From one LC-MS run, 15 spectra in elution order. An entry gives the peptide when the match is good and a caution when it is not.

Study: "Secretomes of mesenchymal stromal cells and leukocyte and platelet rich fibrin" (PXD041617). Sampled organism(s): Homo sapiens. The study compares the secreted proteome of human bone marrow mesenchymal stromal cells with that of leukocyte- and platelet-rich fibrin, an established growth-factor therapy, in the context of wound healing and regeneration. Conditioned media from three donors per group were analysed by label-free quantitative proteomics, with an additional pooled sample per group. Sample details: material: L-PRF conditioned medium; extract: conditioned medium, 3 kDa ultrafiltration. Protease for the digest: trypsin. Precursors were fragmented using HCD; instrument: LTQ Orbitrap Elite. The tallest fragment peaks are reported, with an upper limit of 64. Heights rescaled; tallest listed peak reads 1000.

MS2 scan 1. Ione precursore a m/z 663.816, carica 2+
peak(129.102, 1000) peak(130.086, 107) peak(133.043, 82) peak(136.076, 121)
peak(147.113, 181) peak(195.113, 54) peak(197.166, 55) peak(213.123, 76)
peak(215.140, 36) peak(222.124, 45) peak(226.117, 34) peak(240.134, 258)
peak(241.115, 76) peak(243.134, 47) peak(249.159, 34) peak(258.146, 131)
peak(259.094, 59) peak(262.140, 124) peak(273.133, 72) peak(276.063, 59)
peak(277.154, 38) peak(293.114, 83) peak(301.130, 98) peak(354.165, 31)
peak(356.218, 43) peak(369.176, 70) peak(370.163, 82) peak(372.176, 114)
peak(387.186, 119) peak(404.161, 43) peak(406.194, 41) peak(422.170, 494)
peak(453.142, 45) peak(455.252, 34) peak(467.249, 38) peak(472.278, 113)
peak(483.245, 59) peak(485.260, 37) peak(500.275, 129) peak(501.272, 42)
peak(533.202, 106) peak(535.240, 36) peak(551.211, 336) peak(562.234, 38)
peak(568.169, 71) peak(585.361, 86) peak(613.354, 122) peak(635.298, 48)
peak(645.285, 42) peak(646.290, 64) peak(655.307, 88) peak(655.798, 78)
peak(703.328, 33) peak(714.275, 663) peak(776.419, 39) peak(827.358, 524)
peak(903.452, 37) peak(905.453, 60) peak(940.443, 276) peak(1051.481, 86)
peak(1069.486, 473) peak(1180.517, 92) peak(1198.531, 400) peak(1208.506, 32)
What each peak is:
147.113 y1 +K
262.140 y2 +D
422.170 y3 +C[+57.0215]
551.211 y4 +E
714.275 y5 +Y
827.358 y6 +I
940.443 y7 +I
1069.486 y8 +E
1198.531 y9 +E
258.146 b2 +KE
387.186 b3 +E
500.275 b4 +I
613.354 b5 +I
776.419 b6 +Y
905.453 b7 +E
1180.517 b9 +C[+57.0215]D
129.102 y1-18
130.086 y1-17
404.161 y3-18
533.202 y4-18
1051.481 y8-18
240.134 b2-18
241.115 b2-17
369.176 b3-18
370.163 b3-17
483.245 b4-17
472.278 a4
585.361 a5
655.307 parent-17^2
215.140 internal EI-28
243.134 internal EI
249.159 internal IY-28
259.094 internal EE
276.063 internal C[+57.0215]D
277.154 internal IY
293.114 internal YE
354.165 internal EEI-18
356.218 internal EII
372.176 internal EEI
406.194 internal IYE
453.142 internal YEC[+57.0215]
485.260 internal EEII
568.169 internal YEC[+57.0215]D
133.043 imm C(cam)
136.076 imm Y
Potential peptides:
* KEEIIYEC[+57.0215]DK	0.99

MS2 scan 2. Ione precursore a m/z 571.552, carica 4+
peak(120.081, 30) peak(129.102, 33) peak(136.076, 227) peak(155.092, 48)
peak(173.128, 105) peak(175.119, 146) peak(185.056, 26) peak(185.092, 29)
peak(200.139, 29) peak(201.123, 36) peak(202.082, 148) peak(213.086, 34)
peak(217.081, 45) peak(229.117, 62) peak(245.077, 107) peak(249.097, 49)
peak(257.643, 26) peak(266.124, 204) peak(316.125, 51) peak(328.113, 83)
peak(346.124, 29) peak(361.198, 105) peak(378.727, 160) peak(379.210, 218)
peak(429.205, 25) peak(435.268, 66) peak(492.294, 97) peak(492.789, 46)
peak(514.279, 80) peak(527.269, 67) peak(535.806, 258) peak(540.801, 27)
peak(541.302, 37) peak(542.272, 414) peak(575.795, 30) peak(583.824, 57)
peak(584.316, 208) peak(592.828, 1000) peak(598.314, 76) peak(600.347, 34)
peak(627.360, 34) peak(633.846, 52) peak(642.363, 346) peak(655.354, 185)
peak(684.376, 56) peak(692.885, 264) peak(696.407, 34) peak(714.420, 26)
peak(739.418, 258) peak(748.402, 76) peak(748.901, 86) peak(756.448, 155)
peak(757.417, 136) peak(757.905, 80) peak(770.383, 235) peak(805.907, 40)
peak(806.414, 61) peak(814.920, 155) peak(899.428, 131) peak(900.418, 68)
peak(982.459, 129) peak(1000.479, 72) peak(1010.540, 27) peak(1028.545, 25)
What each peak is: nothing assigned
Potential peptides: not identified

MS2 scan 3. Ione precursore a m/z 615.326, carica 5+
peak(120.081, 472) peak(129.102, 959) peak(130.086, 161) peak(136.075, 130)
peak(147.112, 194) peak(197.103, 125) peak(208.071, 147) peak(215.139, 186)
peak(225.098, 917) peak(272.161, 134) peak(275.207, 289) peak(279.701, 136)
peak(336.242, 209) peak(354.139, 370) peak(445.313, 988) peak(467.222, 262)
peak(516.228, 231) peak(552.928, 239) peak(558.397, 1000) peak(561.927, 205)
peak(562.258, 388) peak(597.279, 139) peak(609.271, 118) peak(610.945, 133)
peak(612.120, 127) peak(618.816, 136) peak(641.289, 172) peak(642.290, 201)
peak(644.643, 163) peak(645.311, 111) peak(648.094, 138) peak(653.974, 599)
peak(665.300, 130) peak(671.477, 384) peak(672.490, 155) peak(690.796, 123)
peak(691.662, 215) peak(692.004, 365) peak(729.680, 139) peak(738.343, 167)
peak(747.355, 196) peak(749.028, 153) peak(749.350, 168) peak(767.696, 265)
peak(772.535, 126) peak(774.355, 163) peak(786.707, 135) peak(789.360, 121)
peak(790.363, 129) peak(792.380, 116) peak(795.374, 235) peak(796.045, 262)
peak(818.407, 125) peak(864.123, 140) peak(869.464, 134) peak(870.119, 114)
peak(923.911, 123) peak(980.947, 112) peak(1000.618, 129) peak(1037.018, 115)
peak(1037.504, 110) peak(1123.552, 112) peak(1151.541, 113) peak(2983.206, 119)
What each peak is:
147.112 y1 +K
275.207 y2 +K
445.313 y4 +GL
558.397 y5 +L
279.701 y5^2
671.477 y6 +L
336.242 y6^2
772.535 y7 +T
1000.618 y10 +NGG
869.464 y24^3
225.098 b2 +SH
354.139 b3 +E
467.222 b4 +L
738.343 b13^2
561.927 b15^3 +AH
923.911 b16^2 +Y
653.974 b17^3 +I
1037.018 b18^2 +L
691.662 b18^3
729.680 b19^3 +N
767.696 b21^3 +GG
129.102 y1-18
130.086 y1-17
665.300 b12-18^2
197.103 a2
215.139 internal TL
272.161 internal GTL
136.075 imm Y
562.258 b15^3 isotope
Potential peptides:
* SHELPC[+57.0215]GHTQTVQAHYILNGGTLLGLKK	0.99

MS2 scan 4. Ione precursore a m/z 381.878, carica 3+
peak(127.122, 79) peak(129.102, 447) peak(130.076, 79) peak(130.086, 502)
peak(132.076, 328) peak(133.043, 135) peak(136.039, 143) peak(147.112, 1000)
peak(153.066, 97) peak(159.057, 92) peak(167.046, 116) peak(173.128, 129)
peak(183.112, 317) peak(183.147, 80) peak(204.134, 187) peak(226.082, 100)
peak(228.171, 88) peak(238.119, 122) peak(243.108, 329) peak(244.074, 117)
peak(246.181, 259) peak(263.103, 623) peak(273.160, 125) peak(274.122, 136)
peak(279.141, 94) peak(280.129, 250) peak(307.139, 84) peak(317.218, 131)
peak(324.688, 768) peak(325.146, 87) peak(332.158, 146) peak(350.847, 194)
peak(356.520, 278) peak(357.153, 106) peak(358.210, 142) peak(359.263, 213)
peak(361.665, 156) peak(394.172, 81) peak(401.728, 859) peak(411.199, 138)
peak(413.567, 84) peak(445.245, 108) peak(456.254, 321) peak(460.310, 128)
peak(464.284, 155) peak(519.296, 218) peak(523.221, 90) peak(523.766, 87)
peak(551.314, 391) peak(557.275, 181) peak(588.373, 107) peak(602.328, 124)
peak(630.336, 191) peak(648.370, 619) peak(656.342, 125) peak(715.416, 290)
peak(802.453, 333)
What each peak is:
147.112 y1 +K
246.181 y2 +V
359.263 y3 +L
519.296 y4 +C[+57.0215]
602.328 y5 +T[-18.0106]
715.416 y6 +L
358.210 y6^2
802.453 y7 +S
401.728 y7^2
243.108 b2 +NQ
129.102 y1-18
130.086 y1-17
228.171 y2-18
226.082 b2-17
325.146 b3-17
411.199 b4-18
133.043 imm C(cam)
Potential peptides:
* NQVSLT[-18.0106]C[+57.0215]LVK	0.80
* NQVS[-18.0106]LTC[+57.0215]LVK	0.05

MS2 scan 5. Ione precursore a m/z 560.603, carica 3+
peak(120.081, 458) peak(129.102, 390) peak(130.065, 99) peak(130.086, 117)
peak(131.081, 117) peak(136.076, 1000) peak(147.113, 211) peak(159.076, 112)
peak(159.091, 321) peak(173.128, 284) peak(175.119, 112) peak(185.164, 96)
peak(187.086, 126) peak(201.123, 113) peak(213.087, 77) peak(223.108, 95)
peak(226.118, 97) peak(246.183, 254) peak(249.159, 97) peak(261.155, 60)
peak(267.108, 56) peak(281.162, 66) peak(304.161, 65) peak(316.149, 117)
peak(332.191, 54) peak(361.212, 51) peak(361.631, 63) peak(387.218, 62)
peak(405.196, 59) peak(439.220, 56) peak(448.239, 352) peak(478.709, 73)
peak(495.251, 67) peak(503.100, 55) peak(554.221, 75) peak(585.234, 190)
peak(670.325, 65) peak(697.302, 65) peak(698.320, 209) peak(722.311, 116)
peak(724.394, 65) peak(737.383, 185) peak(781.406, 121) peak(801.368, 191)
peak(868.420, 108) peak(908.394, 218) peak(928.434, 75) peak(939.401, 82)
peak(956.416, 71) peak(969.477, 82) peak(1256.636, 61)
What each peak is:
147.113 y1 +K
246.183 y2 +V
361.212 y3 +D
448.239 y4 +S
281.162 y5^2 +I
724.394 y6 +Y
781.406 y7 +G
585.234 b5
698.320 b6 +L
956.416 b9 +SNG
478.709 b9^2
129.102 y1-18
130.086 y1-17
439.220 y8-18^2
939.401 b9-17
670.325 a6
316.149 internal DLS
136.076 imm Y
Potential peptides:
* C[+39.9949]TKPDLSNGYISDVK	0.70

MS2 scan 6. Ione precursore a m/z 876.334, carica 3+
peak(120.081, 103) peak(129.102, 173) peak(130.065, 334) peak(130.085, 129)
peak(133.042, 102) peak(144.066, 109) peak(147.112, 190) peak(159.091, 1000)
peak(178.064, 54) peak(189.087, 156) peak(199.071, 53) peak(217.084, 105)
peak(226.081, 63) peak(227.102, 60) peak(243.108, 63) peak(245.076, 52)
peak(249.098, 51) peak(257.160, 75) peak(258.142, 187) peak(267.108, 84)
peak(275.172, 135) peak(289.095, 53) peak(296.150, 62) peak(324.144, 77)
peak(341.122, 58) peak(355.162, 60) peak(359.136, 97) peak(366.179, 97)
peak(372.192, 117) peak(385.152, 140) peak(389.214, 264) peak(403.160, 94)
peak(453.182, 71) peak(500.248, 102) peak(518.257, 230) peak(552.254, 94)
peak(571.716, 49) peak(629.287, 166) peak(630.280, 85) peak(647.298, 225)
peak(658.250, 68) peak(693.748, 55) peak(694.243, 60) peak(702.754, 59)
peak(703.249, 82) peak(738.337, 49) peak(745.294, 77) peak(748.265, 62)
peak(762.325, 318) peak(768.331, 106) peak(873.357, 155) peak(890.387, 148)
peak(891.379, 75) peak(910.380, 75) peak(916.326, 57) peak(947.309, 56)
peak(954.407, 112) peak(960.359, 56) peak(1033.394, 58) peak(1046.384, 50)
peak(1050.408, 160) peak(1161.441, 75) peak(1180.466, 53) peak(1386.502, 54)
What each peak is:
147.112 y1 +K
275.172 y2 +Q
389.214 y3 +N
518.257 y4 +E
647.298 y5 +E
762.325 y6 +D
890.387 y7 +Q
1050.408 y8 +C[+57.0215]
217.084 b2 +DT
403.160 b3 +W
768.331 b6 +VEH
954.407 b7 +W
129.102 y1-18
130.085 y1-17
257.160 y2-18
258.142 y2-17
500.248 y4-18
629.287 y5-18
745.294 y6-17
873.357 y7-17
1033.394 y8-17
1161.441 y9-18
199.071 b2-18
385.152 b3-18
658.250 b10-18^2
189.087 a2
243.108 internal NQ
245.076 internal ED
249.098 internal EH-18
267.108 internal EH
289.095 internal C[+57.0215]Q
296.150 internal HW-28
324.144 internal HW
366.179 internal VEH
552.254 internal WVEH
133.042 imm C(cam)
159.091 imm W
Potential peptides:
* DTWVEHWPEEDEC[+57.0215]QDEENQK and an aluminium ion in place of three protons (+23.958 Da), position not fixed by the fragments	0.90

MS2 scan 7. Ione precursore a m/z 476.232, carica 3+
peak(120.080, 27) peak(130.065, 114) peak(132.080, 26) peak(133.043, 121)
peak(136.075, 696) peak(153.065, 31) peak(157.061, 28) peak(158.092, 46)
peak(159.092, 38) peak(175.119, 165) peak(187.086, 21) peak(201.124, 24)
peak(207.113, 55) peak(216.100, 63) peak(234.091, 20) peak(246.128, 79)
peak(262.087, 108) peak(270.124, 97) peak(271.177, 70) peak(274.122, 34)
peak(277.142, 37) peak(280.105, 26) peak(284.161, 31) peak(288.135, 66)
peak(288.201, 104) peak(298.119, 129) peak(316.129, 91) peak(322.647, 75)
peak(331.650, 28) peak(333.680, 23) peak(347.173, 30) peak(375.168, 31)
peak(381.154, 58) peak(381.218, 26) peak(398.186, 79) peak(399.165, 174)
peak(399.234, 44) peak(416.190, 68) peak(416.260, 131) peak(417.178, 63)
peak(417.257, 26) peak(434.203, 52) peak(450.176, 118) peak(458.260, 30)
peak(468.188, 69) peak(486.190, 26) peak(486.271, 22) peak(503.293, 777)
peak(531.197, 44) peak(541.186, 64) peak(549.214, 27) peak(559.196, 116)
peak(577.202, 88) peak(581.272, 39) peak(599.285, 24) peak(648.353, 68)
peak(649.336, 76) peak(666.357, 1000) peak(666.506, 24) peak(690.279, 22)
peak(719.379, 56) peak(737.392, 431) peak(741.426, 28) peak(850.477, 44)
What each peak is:
175.119 y1 +R
288.201 y2 +L
416.260 y3 +Q
503.293 y4 +S
666.357 y5 +Y
333.680 y5^2
737.392 y6 +A
850.477 y7 +I
316.129 b2 +EW
417.178 b3 +T
577.202 b4 +C[+57.0215]
158.092 y1-17
271.177 y2-17
399.234 y3-17
486.271 y4-17
648.353 y5-18
649.336 y5-17
719.379 y6-18
298.119 b2-18
399.165 b3-18
559.196 b4-18
288.135 a2
549.214 a4
216.100 internal SQ
234.091 internal TC[+57.0215]-28
246.128 internal C[+57.0215]I-28
262.087 internal TC[+57.0215]
274.122 internal C[+57.0215]I
375.168 internal TC[+57.0215]I
133.043 imm C(cam)
136.075 imm Y
159.092 imm W
Potential peptides:
* EWTC[+57.0215]IAYSQLR	0.99

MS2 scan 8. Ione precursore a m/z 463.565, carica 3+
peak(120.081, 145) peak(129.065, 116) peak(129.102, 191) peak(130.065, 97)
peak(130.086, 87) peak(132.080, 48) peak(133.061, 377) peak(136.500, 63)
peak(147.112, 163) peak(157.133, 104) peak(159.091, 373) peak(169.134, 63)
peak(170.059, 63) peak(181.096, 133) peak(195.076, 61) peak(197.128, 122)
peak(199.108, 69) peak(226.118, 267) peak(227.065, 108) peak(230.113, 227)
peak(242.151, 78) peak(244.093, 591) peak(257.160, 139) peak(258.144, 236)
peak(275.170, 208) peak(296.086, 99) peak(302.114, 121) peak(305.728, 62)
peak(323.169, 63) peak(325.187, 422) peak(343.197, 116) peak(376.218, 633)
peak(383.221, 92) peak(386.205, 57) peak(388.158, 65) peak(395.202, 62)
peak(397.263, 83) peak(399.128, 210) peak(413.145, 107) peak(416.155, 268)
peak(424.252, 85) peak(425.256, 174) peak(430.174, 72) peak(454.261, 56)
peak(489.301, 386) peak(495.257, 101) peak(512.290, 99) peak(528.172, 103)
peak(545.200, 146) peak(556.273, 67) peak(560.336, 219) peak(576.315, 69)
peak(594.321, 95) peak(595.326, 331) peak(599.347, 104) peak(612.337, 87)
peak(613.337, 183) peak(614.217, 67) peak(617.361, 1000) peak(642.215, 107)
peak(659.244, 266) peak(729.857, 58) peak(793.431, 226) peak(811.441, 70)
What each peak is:
147.112 y1 +K
275.170 y2 +Q
376.218 y3 +T
489.301 y4 +L
560.336 y5 +A
617.361 y6 +G
244.093 b2 +DQ
430.174 b3 +W
545.200 b4 +D
659.244 b5 +N
129.102 y1-18
130.086 y1-17
257.160 y2-18
258.144 y2-17
599.347 y6-18
227.065 b2-17
413.145 b3-17
528.172 b4-17
642.215 b5-17
129.065 internal GA
230.113 internal TQ
242.151 internal LGA
302.114 internal WD
325.187 internal LTQ-18
343.197 internal LTQ
416.155 internal WDN
159.091 imm W
Potential peptides:
* DQWDNLGALTQK	0.99

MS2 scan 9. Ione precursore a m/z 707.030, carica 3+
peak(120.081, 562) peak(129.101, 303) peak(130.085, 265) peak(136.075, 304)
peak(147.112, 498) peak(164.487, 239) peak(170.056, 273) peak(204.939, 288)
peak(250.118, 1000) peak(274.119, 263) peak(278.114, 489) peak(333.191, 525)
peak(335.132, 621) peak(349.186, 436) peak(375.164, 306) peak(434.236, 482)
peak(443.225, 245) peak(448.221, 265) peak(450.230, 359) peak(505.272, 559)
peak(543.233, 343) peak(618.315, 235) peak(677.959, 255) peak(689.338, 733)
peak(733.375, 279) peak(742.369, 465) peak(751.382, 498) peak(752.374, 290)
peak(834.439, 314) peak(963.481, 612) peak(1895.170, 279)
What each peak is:
147.112 y1 +K
505.272 y4 +VQM
834.439 y7 +TLD
963.481 y8 +E
751.382 y14^2
278.114 b2 +NY
335.132 b3 +G
448.221 b4 +L
618.315 b6 +VA
129.101 y1-18
130.085 y1-17
742.369 y14-18^2
250.118 a2
136.075 imm Y
Potential peptides:
* NYGLVAPPATTAETLDVQMK	0.90

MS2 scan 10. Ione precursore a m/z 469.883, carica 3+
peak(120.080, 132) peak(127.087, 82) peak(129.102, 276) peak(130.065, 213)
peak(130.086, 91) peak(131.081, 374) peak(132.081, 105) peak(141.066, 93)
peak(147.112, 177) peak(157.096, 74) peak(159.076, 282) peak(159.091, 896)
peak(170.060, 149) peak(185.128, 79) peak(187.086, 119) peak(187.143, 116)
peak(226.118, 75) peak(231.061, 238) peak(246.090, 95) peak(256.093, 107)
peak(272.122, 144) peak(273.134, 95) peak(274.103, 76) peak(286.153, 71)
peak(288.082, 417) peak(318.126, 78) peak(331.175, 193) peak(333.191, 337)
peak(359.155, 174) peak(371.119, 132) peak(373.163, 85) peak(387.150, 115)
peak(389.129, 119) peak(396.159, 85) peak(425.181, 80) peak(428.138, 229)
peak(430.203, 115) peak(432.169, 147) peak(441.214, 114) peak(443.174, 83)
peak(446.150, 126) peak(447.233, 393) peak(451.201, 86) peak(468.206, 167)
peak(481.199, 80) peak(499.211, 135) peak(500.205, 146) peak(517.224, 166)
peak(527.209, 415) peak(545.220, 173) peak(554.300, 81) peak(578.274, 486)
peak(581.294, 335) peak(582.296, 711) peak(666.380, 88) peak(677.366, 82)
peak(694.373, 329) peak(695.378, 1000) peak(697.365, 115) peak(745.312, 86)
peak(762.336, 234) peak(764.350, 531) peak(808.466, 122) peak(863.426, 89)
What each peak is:
147.112 y1 +K
333.191 y2 +W
447.233 y3 +N
578.274 y4 +M
764.350 y5 +W
863.426 y6 +V
159.076 b2 +GT
274.103 b3 +D
389.129 b4 +D
446.150 b5 +G
545.220 b6 +V
129.102 y1-18
130.086 y1-17
430.203 y3-17
141.066 b2-18
256.093 b3-18
371.119 b4-18
428.138 b5-18
527.209 b6-18
131.081 a2
517.224 a6
157.096 internal GV
231.061 internal DD
246.090 internal MN
272.122 internal DGV
286.153 internal VW
288.082 internal DDG
318.126 internal WM
387.150 internal DDGV
432.169 internal WMN
159.091 imm W
Potential peptides:
* GTDDGVVWMNWK	0.99

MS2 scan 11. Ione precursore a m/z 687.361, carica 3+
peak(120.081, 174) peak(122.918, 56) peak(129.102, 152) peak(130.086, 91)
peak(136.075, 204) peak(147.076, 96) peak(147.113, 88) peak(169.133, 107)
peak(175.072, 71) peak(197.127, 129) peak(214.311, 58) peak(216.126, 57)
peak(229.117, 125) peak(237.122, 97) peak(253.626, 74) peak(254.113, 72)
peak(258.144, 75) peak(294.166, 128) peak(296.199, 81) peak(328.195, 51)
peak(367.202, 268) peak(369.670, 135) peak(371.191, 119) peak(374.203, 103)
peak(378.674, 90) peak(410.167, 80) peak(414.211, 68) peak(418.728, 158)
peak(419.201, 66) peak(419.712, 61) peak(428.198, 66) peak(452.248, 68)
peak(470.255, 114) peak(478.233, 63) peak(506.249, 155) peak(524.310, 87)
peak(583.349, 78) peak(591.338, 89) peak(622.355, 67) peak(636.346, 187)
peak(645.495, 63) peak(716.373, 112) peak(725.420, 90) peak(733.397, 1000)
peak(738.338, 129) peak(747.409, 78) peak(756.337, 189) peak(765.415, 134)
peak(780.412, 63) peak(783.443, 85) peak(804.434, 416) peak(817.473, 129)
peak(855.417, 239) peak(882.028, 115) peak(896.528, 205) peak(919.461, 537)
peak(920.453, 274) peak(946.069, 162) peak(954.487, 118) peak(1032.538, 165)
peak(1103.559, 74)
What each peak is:
636.346 y5
733.397 y6 +P
367.202 y6^2
804.434 y7 +A
919.461 y8 +D
1032.538 y9 +I
175.072 b2 +SS
371.191 b4 +PV
470.255 b5 +V
583.349 b6 +I
716.373 y6-17
254.113 b3-18
452.248 b5-18
147.076 a2
169.133 internal PV-28
197.127 internal PV
229.117 internal ID
524.310 internal PVVID
120.081 imm F
Potential peptides:
* SSPVVIDASTAIDAPSNLRF	0.90

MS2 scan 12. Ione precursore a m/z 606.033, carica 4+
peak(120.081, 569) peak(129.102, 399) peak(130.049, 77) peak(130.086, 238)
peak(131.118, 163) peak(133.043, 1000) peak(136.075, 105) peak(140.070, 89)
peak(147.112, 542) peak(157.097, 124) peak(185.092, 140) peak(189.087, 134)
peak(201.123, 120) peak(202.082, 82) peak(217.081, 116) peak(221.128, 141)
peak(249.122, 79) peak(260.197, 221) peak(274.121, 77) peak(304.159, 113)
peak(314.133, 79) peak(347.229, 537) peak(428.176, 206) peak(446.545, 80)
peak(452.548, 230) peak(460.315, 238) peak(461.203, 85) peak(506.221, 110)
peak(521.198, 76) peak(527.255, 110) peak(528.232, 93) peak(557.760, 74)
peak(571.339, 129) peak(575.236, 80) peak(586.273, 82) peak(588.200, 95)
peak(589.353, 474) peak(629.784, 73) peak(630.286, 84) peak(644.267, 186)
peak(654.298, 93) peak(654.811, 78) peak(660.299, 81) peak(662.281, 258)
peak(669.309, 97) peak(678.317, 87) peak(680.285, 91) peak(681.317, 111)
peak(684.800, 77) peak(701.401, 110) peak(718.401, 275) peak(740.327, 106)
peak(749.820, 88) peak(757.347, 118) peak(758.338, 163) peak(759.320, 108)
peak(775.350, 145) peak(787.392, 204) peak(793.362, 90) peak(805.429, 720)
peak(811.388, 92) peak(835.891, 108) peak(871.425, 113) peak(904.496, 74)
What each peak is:
147.112 y1 +K
260.197 y2 +L
347.229 y3 +S
460.315 y4 +L
589.353 y5 +E
718.401 y6 +E
805.429 y7 +S
904.496 y8 +V
557.760 y10^2 +GE[+23.9581]
586.273 y11^2 +G
629.784 y12^2 +S
678.317 y13^2 +P
758.338 y14^2 +C[+57.0215]
871.425 y16^2 +LL
680.285 b6
793.362 b7 +L
129.102 y1-18
130.086 y1-17
571.339 y5-18
669.309 y13-18^2
749.820 y14-17^2
314.133 b3-18
461.203 b4-18
575.236 b5-18
662.281 b6-18
775.350 b7-18
157.097 internal PS-28
185.092 internal PS
189.087 internal SE-28
201.123 internal SL
202.082 internal NS
217.081 internal SE
221.128 internal TF-28
249.122 internal TF
274.121 internal LC[+57.0215]
120.081 imm F
133.043 imm C(cam)
630.286 y12^2 isotope
Potential peptides:
* ETTFNSLLC[+57.0215]PSGGEVSEELSLK + an aluminium ion in place of three protons (+23.958 Da) (site open)	0.90

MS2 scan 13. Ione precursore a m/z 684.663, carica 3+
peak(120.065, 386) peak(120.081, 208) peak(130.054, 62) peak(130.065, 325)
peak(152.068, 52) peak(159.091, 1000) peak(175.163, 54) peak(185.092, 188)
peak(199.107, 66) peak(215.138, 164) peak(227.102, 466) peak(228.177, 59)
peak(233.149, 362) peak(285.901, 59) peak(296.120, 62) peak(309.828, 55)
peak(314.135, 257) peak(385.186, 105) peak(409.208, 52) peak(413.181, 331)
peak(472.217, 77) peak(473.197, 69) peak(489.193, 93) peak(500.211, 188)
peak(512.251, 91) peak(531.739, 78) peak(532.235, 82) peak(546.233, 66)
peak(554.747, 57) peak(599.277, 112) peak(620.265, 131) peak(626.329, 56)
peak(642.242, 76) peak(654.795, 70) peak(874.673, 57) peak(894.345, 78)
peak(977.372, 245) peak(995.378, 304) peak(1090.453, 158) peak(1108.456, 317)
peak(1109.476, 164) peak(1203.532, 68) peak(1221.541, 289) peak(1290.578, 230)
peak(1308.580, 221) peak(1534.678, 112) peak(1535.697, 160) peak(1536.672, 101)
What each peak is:
120.065 y1 +T
233.149 y2 +L
473.197 b4
620.265 b5 +F
894.345 b8 +C[+57.0215]GG
995.378 b9 +T
1108.456 b10 +L
554.747 b10^2
1221.541 b11 +I
1308.580 b12 +S
654.795 b12^2
1534.678 b14 +PE
215.138 y2-18
977.372 b9-18
489.193 b9-18^2
1090.453 b10-18
1203.532 b11-18
1290.578 b12-18
185.092 internal SP
199.107 internal PE-28
227.102 internal PE
314.135 internal SPE
413.181 internal PEW
500.211 internal SPEW
512.251 internal PEWV
120.081 imm F
159.091 imm W
Potential peptides:
* FGMHFC[+57.0215]GGTLISPEWVLT	0.99

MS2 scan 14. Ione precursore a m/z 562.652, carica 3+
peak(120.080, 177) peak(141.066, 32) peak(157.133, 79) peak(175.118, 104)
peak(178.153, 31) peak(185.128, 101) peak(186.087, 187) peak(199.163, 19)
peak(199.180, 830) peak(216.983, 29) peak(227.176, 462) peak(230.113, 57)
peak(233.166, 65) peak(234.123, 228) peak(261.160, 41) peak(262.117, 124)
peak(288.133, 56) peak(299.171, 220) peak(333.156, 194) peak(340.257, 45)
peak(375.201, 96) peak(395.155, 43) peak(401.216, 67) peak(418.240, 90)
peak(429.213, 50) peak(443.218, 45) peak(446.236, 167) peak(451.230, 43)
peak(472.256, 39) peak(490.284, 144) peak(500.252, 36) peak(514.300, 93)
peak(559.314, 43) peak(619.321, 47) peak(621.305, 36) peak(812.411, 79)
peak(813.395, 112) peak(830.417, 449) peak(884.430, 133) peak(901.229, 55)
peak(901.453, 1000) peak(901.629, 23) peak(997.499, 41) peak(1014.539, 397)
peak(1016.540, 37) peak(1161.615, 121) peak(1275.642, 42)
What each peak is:
175.118 y1 +R
490.284 y4 +ALM
619.321 y5 +E
830.417 y7 +QT[-18.0106]
901.453 y8 +A
451.230 y8^2
1014.539 y9 +L
1161.615 y10 +F
1275.642 y11 +N
227.176 b2 +IL
340.257 b3 +L
812.411 y7-18
813.395 y7-17
884.430 y8-17
199.180 a2
157.133 internal LA-28
185.128 internal LA
186.087 internal AN
233.166 internal FL-28
234.123 internal NF-28
261.160 internal FL
262.117 internal NF
299.171 internal LAN
333.156 internal ANF
375.201 internal NFL
446.236 internal LANF
120.080 imm F
Potential peptides:
* ILLANFLAQT[-18.0106]EALMR	0.85

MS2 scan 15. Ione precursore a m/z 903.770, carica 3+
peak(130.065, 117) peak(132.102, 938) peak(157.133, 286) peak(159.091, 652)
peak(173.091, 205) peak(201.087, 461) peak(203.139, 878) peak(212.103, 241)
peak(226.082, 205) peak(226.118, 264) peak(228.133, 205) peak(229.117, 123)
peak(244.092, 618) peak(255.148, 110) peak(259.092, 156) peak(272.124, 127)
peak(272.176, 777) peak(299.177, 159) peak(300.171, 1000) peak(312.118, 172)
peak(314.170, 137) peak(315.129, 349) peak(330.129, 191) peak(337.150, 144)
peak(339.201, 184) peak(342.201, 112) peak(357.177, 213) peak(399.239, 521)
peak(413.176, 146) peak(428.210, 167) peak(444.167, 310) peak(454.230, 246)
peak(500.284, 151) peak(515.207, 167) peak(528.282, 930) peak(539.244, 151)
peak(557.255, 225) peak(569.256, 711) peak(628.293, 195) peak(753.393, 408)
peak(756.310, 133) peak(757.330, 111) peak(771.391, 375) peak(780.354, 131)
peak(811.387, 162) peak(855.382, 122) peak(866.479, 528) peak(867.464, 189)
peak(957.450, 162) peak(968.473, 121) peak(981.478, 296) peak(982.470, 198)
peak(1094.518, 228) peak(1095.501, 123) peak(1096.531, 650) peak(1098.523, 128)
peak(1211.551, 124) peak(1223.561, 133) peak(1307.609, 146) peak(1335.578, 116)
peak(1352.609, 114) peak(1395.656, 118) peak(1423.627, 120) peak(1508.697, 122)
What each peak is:
132.102 y1 +I
203.139 y2 +A
300.171 b2 +WL
399.239 b3 +V
528.282 b4 +E
753.393 b6 +PQ
866.479 b7 +I
1096.531 b9 +DD
1508.697 b13
314.170 y3-18
628.293 y6-18
272.176 a2
500.284 a4
173.091 internal EA-28
201.087 internal EA
212.103 internal PN
226.082 internal NE-18
226.118 internal PQ
228.133 internal NL
229.117 internal VE
244.092 internal NE
259.092 internal EE
272.124 internal AEA
312.118 internal EEA-18
315.129 internal NEA
330.129 internal EEA
339.201 internal PQI
342.201 internal LVE
357.177 internal QID
413.176 internal PNSN
454.230 internal VEPQ
569.256 internal PQIDD
159.091 imm W
Potential peptides:
* WLVEPQIDDPNSNLEEAINEAEAI	0.90